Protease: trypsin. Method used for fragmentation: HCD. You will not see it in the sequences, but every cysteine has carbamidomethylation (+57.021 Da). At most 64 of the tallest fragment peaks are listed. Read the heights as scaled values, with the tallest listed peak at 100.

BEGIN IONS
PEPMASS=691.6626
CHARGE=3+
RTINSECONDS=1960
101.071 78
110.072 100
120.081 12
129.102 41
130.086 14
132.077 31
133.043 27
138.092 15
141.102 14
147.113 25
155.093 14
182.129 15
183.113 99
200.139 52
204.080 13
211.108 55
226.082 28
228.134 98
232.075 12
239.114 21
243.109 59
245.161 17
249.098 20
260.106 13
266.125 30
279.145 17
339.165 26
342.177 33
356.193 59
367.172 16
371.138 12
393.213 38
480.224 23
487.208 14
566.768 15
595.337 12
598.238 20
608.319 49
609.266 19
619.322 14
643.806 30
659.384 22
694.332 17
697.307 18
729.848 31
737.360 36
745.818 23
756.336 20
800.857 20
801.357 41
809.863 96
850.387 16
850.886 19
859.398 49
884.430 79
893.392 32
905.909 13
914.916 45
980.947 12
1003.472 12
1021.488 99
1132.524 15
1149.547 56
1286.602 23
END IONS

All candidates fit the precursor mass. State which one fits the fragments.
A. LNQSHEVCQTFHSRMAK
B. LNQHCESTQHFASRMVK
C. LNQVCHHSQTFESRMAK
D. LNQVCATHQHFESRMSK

Final answer: D, LNQVCATHQHFESRMSK.

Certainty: very high, 99%
Peaks accounted for:
m/z 101.071: Imm-Q
m/z 110.072: Imm-H
m/z 120.081: Imm-F
m/z 129.102: y1-H2O
m/z 130.086: y1-NH3
m/z 133.043: Imm-C(cam)
m/z 147.113: y1
m/z 200.139: a2
m/z 204.080: internal-CA-CO
m/z 211.108: b2-NH3
m/z 228.134: b2
m/z 232.075: internal-CA
m/z 239.114: internal-TH
m/z 243.109: internal-NQ
m/z 260.106: internal-VC
m/z 266.125: internal-HQ
m/z 339.165: b3-NH3
m/z 342.177: internal-NQV
m/z 356.193: b3
m/z 367.172: internal-THQ
m/z 566.768: y9-NH3++
m/z 608.319: y5
m/z 643.806: y10++
m/z 694.332: y11++
m/z 729.848: y12++
m/z 737.360: y6
m/z 800.857: y13-H2O++
m/z 801.357: y13-NH3++
m/z 809.863: y13++
m/z 850.387: y14-H2O++
m/z 850.886: y14-NH3++
m/z 859.398: y14++
m/z 884.430: y7
m/z 914.916: y15-NH3++
m/z 1003.472: y8-H2O
m/z 1021.488: y8
m/z 1132.524: y9-NH3
m/z 1149.547: y9
m/z 1286.602: y10